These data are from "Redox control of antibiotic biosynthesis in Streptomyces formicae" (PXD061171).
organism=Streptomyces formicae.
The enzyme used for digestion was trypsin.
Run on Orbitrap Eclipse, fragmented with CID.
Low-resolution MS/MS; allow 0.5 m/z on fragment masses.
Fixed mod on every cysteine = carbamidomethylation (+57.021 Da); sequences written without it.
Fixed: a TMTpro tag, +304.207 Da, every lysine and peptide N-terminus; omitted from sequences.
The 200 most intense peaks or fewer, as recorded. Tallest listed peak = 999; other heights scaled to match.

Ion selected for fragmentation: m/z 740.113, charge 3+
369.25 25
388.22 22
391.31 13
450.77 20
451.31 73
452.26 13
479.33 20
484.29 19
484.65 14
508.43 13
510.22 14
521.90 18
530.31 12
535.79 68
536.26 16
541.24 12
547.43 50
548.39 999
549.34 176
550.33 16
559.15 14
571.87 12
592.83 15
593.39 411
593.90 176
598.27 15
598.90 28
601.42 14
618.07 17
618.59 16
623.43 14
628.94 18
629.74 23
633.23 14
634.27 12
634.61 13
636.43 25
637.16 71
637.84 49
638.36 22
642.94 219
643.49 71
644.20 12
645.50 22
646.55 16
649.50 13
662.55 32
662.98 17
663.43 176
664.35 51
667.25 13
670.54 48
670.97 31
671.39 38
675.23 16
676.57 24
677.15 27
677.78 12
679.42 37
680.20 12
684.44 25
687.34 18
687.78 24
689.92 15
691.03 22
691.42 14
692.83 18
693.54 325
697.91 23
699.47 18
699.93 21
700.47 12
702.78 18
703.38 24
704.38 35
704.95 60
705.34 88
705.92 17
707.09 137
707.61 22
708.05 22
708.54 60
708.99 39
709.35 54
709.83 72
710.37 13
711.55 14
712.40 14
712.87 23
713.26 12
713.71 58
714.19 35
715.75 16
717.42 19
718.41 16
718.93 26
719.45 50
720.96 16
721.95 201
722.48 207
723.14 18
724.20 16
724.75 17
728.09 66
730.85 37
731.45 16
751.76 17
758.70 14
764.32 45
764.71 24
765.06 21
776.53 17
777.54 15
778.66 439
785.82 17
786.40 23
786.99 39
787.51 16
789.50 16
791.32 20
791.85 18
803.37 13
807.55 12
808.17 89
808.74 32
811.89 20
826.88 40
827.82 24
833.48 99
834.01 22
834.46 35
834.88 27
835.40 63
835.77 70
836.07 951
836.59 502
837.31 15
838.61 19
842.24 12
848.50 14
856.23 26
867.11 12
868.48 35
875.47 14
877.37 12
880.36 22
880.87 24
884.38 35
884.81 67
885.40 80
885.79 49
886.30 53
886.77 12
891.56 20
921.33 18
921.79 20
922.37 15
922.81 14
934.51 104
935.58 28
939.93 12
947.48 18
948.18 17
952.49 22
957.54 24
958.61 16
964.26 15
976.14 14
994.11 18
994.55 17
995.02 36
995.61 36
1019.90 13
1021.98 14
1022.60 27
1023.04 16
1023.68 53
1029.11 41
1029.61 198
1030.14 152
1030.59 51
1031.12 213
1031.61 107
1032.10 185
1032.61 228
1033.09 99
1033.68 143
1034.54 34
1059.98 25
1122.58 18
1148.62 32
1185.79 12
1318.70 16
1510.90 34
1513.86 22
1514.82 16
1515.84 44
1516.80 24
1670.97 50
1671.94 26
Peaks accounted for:
451.31: y1 +K
548.39: y2 +P
663.43: y3 +D
833.48: y5 +GI
934.51: y6 +T
1148.62: y8 +DV
957.54: b3 +KYG
593.39: b5²⁺ +ID
642.94: b6²⁺ +V
693.54: b7²⁺ +T
721.95: b8²⁺ +G
778.66: b9²⁺ +I
1670.97: b10 +D
836.07: b10²⁺
452.26: y1+i
549.34: y2+i
664.35: y3+i
935.58: y6+i
958.61: b3+i
1671.94: b10+i
Proposed peptide: KYGIDVTGIDPK
Match confidence: 0.99
PTMs: only the fixed ones; Formula: C83[13C]21H171N17[15N]6O28; Theoretical neutral mass: 2217.3191 Da; Share of listed intensity explained: 40%; Bond coverage: 9 of 11